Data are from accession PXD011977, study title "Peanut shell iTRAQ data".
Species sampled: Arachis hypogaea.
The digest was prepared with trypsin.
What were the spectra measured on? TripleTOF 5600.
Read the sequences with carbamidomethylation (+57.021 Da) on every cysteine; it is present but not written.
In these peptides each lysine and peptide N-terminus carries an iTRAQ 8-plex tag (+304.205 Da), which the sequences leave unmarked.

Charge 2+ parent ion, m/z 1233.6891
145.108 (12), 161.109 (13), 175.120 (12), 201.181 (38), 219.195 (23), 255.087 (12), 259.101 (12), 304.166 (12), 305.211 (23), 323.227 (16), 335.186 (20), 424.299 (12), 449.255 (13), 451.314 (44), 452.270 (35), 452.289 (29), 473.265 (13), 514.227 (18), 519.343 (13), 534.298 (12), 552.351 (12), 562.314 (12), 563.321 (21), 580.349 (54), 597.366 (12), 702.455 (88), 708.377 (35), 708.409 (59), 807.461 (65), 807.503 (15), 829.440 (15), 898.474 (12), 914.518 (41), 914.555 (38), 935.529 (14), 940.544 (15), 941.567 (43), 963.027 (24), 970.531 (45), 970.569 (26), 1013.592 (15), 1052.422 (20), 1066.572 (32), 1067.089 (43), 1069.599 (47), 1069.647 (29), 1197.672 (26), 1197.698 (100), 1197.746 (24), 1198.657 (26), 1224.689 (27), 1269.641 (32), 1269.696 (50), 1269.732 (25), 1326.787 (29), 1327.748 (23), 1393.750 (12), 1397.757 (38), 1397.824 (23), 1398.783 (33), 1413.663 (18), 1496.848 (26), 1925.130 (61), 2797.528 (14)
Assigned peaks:
y6: 702.455
b4: 807.461
b3: 708.409
b2: 580.349
b8: 1269.696
b6: 1069.599
b5: 970.531
y8: 914.518
y13: 1397.757
b1: 452.289
p-H2O++: 1224.689
y11: 1197.672
y14: 1496.848
tag ion: 305.211
b2-NH3: 563.321
y9: 1013.592
y1: 175.120
a2: 552.351
Rank 1: FQQVYVAEPSVPDTISILR (confidence 99%)
PTMs: only the fixed ones; Monoisotopic mass: 2465.3473 Da; Precursor error: +6.6 ppm; Bond coverage: 11 of 18; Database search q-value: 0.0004; Order not fixed by the main ion series: A7-E8, P9-S10, P12-D13, T14-L18